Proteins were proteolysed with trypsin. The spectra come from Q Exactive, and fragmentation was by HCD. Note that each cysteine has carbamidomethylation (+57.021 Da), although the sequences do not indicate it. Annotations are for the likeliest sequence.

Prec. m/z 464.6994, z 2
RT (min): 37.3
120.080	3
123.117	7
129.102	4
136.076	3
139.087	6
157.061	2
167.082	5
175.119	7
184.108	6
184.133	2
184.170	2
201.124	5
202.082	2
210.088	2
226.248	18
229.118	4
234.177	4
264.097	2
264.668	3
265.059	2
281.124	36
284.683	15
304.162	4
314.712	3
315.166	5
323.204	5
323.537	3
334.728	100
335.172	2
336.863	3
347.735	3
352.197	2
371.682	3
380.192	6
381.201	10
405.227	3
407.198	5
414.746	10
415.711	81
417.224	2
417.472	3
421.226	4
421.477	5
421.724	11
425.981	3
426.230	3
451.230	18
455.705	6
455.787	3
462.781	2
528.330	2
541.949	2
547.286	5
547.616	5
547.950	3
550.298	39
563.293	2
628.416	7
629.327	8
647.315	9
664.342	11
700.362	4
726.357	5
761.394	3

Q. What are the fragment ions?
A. {"175.119": "y1", "304.162": "y2", "451.230": "y3", "550.298": "y4", "664.342": "y5", "761.394": "y6", "381.201": "y6(2+)", "265.059": "b2", "647.315": "y5-NH3", "167.082": "b2-H3PO4", "281.124": "b3-H3PO4", "380.192": "b4-H3PO4", "415.711": "precursor-H3PO4(2+)", "120.080": "immonium F"}

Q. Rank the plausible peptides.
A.
* S(+79.97)PNVFER	very strong, 99%